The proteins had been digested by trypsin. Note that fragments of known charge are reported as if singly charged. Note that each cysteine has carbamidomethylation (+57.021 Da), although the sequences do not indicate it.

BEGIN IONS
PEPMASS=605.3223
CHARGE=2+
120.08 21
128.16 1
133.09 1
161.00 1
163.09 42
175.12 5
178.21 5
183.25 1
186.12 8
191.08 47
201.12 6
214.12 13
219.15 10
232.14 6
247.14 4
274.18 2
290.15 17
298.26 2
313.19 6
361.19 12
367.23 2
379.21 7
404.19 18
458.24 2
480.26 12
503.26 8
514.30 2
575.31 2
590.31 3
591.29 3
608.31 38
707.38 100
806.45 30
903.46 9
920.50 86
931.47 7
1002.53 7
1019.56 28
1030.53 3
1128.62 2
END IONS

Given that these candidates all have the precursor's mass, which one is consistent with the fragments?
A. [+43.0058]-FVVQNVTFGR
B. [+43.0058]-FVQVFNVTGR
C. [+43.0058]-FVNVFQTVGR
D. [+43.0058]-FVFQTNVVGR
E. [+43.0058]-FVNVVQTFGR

Option E: [+43.0058]-FVNVVQTFGR. Number of matched b and y ions: 8 for A, 6 for B, 10 for C, 6 for D and 13 for E.

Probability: 90%
Ions assigned:
ion	m/z
y6	707.38
y8	920.50
b1	191.08
a1	163.09
y5	608.31
y7	806.45
y9	1019.56
immonium F	120.08
b3	404.19
b2	290.15
int(VN)	214.12
y4	480.26
y8-NH3	903.46
b4	503.26
int(VN-CO)	186.12
y9-NH3	1002.53
y3	379.21
int(VNV)	313.19
y2	232.14
y1	175.12
y5-NH3	591.29